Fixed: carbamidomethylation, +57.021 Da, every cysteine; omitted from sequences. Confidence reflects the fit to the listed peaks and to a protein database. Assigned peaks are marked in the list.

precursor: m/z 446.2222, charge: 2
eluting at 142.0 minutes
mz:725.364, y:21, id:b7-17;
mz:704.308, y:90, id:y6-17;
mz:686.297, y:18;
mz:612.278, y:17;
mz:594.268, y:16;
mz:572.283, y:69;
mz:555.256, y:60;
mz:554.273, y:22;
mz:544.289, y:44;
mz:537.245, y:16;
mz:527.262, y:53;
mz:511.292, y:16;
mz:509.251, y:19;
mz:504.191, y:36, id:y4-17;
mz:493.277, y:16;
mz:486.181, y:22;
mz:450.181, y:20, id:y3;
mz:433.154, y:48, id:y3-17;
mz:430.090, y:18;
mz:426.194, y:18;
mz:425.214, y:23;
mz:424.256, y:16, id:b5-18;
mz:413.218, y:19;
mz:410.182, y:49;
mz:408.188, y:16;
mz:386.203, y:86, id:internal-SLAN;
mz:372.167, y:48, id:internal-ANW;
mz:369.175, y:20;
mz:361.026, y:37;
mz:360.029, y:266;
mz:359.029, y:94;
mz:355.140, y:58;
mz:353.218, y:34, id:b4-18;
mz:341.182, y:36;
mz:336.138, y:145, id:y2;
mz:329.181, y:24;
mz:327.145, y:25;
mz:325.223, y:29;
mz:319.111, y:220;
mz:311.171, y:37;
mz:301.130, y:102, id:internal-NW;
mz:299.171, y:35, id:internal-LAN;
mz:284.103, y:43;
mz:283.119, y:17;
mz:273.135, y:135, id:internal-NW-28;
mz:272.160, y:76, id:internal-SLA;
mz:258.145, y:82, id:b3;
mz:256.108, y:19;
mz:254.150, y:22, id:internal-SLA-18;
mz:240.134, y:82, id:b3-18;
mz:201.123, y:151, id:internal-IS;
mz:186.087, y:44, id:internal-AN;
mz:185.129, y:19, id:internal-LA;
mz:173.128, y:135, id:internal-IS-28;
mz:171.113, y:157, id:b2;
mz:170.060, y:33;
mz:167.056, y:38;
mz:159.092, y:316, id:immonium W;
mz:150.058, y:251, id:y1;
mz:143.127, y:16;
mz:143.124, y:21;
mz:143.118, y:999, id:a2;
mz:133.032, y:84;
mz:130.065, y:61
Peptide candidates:
  GISLANWM (prob. 98%)
Monoisotopic mass: 890.4320 Da; Bond coverage: 5 of 7; Protein: Lysozyme C (LYZ, P61626); Position in protein: 40-47; Measured neutral mass: 890.430 Da; Termini: one end was not made by the enzyme; Order not fixed by the main ion series: G1-I2, L4-A5

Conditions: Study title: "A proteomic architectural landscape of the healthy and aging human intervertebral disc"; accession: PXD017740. In terms of species, the sample is from Homo sapiens. Experimental condition: material: intervertebral disc; extract: 4M guanidine hydrochloride extract, tryptic peptides; fraction: high pH reversed-phase fraction 2. Digested with trypsin. Mass spectrometer Orbitrap Fusion Lumos, fragmentation HCD.